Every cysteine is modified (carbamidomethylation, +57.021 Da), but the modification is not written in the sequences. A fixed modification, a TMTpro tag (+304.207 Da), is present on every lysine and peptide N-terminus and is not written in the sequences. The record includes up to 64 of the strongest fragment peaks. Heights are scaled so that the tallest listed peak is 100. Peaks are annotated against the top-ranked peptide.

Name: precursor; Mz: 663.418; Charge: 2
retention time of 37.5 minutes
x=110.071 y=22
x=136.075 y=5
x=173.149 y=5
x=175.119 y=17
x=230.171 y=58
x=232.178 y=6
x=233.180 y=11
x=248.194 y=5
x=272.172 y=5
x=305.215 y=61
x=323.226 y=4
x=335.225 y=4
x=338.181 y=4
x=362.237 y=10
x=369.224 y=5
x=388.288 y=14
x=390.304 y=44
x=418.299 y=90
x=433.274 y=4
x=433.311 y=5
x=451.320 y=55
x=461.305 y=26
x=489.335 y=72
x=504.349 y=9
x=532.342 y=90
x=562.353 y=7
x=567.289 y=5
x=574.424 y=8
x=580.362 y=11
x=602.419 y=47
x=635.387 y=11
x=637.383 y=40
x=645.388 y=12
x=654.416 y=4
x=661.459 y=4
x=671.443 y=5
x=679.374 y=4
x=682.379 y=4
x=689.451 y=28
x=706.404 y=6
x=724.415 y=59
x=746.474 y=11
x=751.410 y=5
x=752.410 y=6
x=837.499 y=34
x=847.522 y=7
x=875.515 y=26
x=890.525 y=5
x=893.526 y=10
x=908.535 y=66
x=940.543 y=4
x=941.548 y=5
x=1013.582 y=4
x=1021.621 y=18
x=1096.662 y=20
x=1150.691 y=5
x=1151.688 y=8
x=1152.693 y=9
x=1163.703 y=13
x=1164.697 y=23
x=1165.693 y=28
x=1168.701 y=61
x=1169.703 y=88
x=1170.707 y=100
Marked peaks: [(451.32, "y1"), (580.36, "y2"), (637.38, "y3"), (724.42, "y4"), (837.50, "y5"), (908.54, "y6"), (418.30, "b1"), (489.34, "b2"), (602.42, "b3"), (689.45, "b4"), (746.47, "b5"), (875.52, "b6"), (433.31, "y1-H2O"), (562.35, "y2-H2O"), (706.40, "y4-H2O"), (890.53, "y6-H2O"), (671.44, "b4-H2O"), (390.30, "a1"), (574.42, "a3"), (661.46, "a4"), (847.52, "a6"), (654.42, "prec-H2O++"), (305.22, "intact tag")]
Assignment: IALSGEK (prob. 85%) or LALSGEK (prob. 10%)
The I/L forms fit the peaks equally well.
Calculated monoisotopic mass: 1324.8211 Da
Bonds covered: 6 of 6
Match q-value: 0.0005
Precursor neutral mass: 1324.821 Da
Stretches of unproven order: none

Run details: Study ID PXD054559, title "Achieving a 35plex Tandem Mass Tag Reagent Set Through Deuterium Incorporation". The sample was prepared from Homo sapiens. Sample conditions: material: cells. The digest was prepared with trypsin. Tandem mass spectra were obtained by HCD.